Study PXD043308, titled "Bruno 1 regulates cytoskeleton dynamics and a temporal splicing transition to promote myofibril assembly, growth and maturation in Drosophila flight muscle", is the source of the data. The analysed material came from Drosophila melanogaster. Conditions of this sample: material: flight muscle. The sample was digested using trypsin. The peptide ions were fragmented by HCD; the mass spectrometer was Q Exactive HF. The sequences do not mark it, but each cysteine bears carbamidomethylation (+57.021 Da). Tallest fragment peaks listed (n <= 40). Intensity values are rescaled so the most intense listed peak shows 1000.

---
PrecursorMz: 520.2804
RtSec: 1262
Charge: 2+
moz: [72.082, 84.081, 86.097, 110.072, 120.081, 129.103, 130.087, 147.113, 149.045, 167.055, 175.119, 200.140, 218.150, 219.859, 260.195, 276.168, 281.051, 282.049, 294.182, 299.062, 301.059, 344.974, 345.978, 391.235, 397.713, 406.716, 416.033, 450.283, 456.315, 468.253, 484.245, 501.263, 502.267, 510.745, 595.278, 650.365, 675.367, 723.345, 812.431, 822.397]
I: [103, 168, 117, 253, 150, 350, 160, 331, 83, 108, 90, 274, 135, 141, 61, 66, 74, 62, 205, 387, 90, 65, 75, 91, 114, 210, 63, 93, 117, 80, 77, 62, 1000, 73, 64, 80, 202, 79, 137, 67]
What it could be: {"NLHTEQVAK": 0.99}
PTMs: none
Calculated monoisotopic mass: 1038.5458 Da
Precursor error: +0.4 ppm
Matched intensity: 45%
Backbone bonds with an ion: 6 of 8
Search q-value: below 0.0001
Taxon: Drosophila melanogaster
Order not shown by the fragments: N1-L2, T4-E5
Ion assignments: 147.113 (y1); 218.150 (y2); 675.367 (y6); 812.431 (y7); 406.716 (y7^2); 595.278 (b5); 723.345 (b6); 822.397 (b7); 129.103 (y1-H2O); 130.087 (y1-NH3); 397.713 (y7-H2O^2); 200.140 (a2); 72.082 (imm(V)); 84.081 (imm(K-NH3)); 86.097 (imm(L/I)); 110.072 (imm(H))